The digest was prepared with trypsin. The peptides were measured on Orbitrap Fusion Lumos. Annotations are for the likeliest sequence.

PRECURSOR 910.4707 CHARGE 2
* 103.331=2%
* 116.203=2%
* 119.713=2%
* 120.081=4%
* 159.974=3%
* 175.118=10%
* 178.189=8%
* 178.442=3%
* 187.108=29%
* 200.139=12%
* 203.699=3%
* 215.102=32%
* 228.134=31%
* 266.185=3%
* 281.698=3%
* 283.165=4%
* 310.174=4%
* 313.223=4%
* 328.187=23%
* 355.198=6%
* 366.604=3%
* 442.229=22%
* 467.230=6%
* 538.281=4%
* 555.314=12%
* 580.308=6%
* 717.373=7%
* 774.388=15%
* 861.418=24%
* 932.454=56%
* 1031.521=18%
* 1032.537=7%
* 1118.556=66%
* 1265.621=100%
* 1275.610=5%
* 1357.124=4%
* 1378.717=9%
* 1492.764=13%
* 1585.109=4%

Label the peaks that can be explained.
175.118 (y_1 +R) | 467.230 (y_3 +YE) | 580.308 (y_4 +L) | 717.373 (y_5 +H) | 774.388 (y_6 +G) | 861.418 (y_7 +S) | 932.454 (y_8 +A) | 1031.521 (y_9 +V) | 1118.556 (y_10 +S) | 1265.621 (y_11 +F) | 1378.717 (y_12 +I) | 1492.764 (y_13 +N) | 215.102 (b_2 +DV) | 328.187 (b_3 +L) | 442.229 (b_4 +N) | 555.314 (b_5 +I) | 310.174 (b_3-H2O) | 538.281 (b_5-NH3) | 187.108 (a_2) | 200.139 (LN-CO internal) | 228.134 (LN internal) | 120.081 (imm F)

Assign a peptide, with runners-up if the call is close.
DVLNIFSVASGHLYER
P(correct): 99%
Next best: none close

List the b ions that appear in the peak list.
b2, b3, b4 and b5.

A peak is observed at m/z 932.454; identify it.
The ion observed at m/z 932.454 is y_8. It represents the last 8 residues (ASGHLYER), charge 1+.

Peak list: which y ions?
y1, y3, y4, y5, y6, y7, y8, y9, y10, y11, y12 and y13.

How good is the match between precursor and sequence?
theoretical_mz=910.4705; error=+0.2 ppm.